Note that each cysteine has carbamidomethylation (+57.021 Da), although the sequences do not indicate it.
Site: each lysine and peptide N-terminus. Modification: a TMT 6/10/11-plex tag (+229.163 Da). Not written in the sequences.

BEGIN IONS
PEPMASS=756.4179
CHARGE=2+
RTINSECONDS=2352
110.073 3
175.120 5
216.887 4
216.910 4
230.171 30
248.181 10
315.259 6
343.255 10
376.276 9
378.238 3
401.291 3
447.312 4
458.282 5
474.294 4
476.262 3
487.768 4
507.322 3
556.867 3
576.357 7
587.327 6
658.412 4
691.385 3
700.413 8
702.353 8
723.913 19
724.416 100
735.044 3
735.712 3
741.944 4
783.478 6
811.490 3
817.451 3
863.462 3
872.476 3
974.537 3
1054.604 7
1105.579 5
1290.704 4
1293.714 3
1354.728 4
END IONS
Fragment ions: [(376.276, "y1 +K"), (447.312, "y2 +A"), (576.357, "y3 +E"), (691.385, "y4 +D"), (476.262, "y6^2+ +M(ox)I"), (343.255, "b1 +I"), (474.294, "b2 +M"), (974.537, "y7-64"), (1105.579, "y8-64"), (872.476, "b6-64"), (315.259, "a1"), (724.416, "p-64^2+"), (230.171, "tag ion")]
Match: IMSM(ox)IDEAK (confidence 0.85) or other (confidence 0.15)
Monoisotopic mass: 1510.8141 Da | Matched intensity: 58% | Bonds covered: 7 of 8 | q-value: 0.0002 | From protein: Apolipoprotein A-I (Apoa1, P04639)

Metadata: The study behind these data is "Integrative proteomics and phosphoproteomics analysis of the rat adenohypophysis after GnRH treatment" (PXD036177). Sample: Rattus norvegicus. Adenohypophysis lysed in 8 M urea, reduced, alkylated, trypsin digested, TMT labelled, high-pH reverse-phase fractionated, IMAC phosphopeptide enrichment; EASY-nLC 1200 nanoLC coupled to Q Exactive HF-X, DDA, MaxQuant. Conditions of this sample: material: adenohypophysis; multiplexed conditions: negative control and GnRH (gonadorelin) treated. The protease used was trypsin. How were the ions fragmented? By HCD.